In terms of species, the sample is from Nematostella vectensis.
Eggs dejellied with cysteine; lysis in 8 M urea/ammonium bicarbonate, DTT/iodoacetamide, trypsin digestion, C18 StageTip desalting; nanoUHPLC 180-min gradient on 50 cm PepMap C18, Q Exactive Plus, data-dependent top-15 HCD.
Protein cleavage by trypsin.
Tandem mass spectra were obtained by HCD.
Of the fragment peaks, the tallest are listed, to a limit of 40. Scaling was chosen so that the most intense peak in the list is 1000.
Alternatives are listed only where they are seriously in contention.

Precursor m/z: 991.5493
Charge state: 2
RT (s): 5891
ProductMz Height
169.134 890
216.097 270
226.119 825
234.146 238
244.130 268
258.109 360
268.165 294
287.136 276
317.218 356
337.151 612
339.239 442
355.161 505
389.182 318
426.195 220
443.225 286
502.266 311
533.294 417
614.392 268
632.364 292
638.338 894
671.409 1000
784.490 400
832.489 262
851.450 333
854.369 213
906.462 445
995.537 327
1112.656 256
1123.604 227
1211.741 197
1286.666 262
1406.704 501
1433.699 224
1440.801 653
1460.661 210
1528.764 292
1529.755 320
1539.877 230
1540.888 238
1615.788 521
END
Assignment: GVSQAVN(deam)NVNTIIGPALVSK
Certainty: low, 50%
Close rivals: GVSQAVNN(deam)VNTIIGPALVSK [low, 40%]
Localization is not certain.
Measured neutral mass: 1981.084 Da
Fragment annotation for the first candidate: 226.119 [b3-H2O], 234.146 [y2], 244.130 [b3], 268.165 [int(IGP)], 287.136 [int(SQA)], 355.161 [b4-NH3], 426.195 [b5-NH3], 443.225 [b5], 614.392 [y6], 671.409 [y7], 784.490 [y8], 1112.656 [y11], 1211.741 [y12], 1440.801 [y14], 1539.877 [y15], 1540.888 [y15 iso1]